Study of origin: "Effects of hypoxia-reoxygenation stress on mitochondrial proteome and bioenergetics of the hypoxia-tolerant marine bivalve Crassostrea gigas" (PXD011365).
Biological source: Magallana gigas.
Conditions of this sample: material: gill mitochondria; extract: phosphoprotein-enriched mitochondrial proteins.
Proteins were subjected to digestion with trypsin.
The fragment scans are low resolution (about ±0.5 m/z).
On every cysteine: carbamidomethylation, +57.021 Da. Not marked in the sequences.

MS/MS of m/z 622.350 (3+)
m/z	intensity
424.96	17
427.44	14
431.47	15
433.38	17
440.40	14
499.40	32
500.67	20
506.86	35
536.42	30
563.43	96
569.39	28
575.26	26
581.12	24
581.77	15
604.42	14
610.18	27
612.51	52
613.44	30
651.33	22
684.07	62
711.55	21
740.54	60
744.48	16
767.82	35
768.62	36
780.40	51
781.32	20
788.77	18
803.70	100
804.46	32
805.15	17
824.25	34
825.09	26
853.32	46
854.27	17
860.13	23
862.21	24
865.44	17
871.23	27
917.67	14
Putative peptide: YRPGDYIFLQIPAIAK
Conf.: 99%
Mods: none | Monoisotopic mass: 1864.0247 Da | Bond coverage: 7 of 15 | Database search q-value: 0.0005 | Measured neutral mass: 1864.028 Da | Stretches of unproven order: Y1-I7, P12-A13, I14-A15
Matched peaks: 427.44 -> y(8)++, 433.38 -> b(7)++, 499.40 -> y(5), 506.86 -> b(8)++, 563.43 -> b(9)++, 612.51 -> y(6), 684.07 -> b(11)++, 740.54 -> y(7), 767.82 -> b(13)++, 860.13 -> b(15)++, 865.44 -> b(7)